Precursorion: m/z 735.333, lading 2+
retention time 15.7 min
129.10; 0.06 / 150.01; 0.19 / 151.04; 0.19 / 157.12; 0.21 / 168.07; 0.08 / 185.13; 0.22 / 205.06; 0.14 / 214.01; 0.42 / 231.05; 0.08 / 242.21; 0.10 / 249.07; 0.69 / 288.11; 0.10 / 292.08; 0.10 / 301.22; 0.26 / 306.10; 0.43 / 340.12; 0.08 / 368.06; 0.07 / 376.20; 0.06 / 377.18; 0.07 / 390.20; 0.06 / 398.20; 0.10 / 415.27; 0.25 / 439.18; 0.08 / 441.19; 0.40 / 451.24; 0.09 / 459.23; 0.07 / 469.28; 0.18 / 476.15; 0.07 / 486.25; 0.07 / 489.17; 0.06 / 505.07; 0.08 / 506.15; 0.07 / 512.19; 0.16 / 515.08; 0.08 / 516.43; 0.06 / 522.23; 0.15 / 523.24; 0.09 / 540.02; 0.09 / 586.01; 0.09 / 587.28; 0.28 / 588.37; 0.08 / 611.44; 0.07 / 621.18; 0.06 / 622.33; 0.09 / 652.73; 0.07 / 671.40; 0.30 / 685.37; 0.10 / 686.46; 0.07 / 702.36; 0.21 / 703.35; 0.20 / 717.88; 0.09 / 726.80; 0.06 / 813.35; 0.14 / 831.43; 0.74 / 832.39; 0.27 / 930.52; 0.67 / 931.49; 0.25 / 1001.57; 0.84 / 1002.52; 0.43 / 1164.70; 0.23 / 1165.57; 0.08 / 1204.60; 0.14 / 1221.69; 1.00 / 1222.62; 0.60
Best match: TM(ox)GYAVEDTANGPK
How sure: confident, 99%
Modifications: oxidation on M2
Monoisotopic mass: 1468.6504 Da
Matched intensity: 71%
Cleavages seen: 10 of 13
Protein: Cysteine--tRNA ligase (cysS, B8I157)
Position in protein: 444-457
Precursor neutral mass: 1468.651 Da
Residues the ladder does not order: T1-M2, G12-K14
Marked peaks:
129.10; 0.06 <y1-H2O> / 150.01; 0.19 <unassigned> / 151.04; 0.19 <unassigned> / 157.12; 0.21 <unassigned> / 168.07; 0.08 <unassigned> / 185.13; 0.22 <unassigned> / 205.06; 0.14 <unassigned> / 214.01; 0.42 <unassigned> / 231.05; 0.08 <b2-H2O> / 242.21; 0.10 <unassigned> / 249.07; 0.69 <b2> / 288.11; 0.10 <b3-H2O> / 292.08; 0.10 <unassigned> / 301.22; 0.26 <y3> / 306.10; 0.43 <b3> / 340.12; 0.08 <unassigned> / 368.06; 0.07 <unassigned> / 376.20; 0.06 <unassigned> / 377.18; 0.07 <unassigned> / 390.20; 0.06 <unassigned> / 398.20; 0.10 <y4-NH3> / 415.27; 0.25 <y4> / 439.18; 0.08 <unassigned> / 441.19; 0.40 <a4> / 451.24; 0.09 <b4-H2O> / 459.23; 0.07 <unassigned> / 469.28; 0.18 <b4 or y5-NH3> / 476.15; 0.07 <unassigned> / 486.25; 0.07 <y5> / 489.17; 0.06 <unassigned> / 505.07; 0.08 <unassigned> / 506.15; 0.07 <unassigned> / 512.19; 0.16 <a5> / 515.08; 0.08 <unassigned> / 516.43; 0.06 <unassigned> / 522.23; 0.15 <b5-H2O> / 523.24; 0.09 <unassigned> / 540.02; 0.09 <unassigned> / 586.01; 0.09 <unassigned> / 587.28; 0.28 <y6> / 588.37; 0.08 <y6 M+1> / 611.44; 0.07 <unassigned> / 621.18; 0.06 <b6-H2O> / 622.33; 0.09 <b6-NH3> / 652.73; 0.07 <unassigned> / 671.40; 0.30 <unassigned> / 685.37; 0.10 <unassigned> / 686.46; 0.07 <unassigned> / 702.36; 0.21 <y7> / 703.35; 0.20 <unassigned> / 717.88; 0.09 <unassigned> / 726.80; 0.06 <unassigned> / 813.35; 0.14 <y8-H2O> / 831.43; 0.74 <y8> / 832.39; 0.27 <y8 M+1> / 930.52; 0.67 <y9> / 931.49; 0.25 <y9 M+1> / 1001.57; 0.84 <y10> / 1002.52; 0.43 <y10 M+1> / 1164.70; 0.23 <y11> / 1165.57; 0.08 <y11 M+1> / 1204.60; 0.14 <y12-NH3> / 1221.69; 1.00 <y12> / 1222.62; 0.60 <y12 M+1>

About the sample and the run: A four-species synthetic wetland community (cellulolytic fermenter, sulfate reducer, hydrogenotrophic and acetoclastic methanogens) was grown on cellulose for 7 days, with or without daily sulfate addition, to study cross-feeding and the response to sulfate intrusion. The protease used was trypsin. Recorded with HCD fragmentation (instrument: LTQ Orbitrap Elite). Fragments were measured at unit resolution, so match them within 0.5 m/z.